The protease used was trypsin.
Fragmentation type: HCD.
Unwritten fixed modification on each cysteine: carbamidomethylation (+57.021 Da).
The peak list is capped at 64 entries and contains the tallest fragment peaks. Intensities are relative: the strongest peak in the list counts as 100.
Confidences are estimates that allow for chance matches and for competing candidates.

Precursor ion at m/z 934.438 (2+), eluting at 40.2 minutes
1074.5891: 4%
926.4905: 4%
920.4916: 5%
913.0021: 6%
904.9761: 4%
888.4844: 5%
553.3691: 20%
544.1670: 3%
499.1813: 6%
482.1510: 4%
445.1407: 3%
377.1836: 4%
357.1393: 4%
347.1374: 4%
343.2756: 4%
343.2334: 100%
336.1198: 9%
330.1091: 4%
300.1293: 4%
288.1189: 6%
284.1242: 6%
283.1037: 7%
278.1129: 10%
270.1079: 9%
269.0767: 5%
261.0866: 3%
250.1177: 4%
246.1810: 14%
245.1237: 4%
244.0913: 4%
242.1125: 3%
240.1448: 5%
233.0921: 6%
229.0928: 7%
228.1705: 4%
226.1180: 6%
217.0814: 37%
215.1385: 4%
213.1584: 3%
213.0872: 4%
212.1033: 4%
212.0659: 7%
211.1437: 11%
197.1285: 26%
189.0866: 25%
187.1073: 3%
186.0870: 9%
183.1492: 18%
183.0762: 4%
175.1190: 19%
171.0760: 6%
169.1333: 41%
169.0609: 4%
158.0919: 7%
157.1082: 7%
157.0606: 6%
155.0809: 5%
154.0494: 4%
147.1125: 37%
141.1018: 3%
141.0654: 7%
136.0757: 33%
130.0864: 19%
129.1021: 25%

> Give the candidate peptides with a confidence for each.
SEANNYDSVYGDPIPVK
Estimated probability: 99%

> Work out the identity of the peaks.
y1-H2O at 129.1021; y1-NH3 at 130.0864; imm(Y) at 136.0757; y1 at 147.1125; internal-AN-CO at 158.0919; internal-PV-CO at 169.1333; internal-PI-CO at 183.1492; internal-AN at 186.0870; internal-SV at 187.1073; a2 at 189.0866; internal-PV at 197.1285; internal-PI at 211.1437; internal-DP at 213.0872; b2 at 217.0814; y2-H2O at 228.1705; internal-NN at 229.0928; y2 at 246.1810; internal-NY-CO at 250.1177; b3-H2O at 270.1079; internal-NY at 278.1129; b3 at 288.1189; internal-ANN at 300.1293; internal-YGD at 336.1198; y3 at 343.2334; b5-NH3 at 499.1813; y5 at 553.3691; y8 at 888.4844; y10 at 1074.5891

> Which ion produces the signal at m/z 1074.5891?
The peak at m/z 1074.5891 is the ion y10, which here means the last 10 residues (SVYGDPIPVK), charge 1+.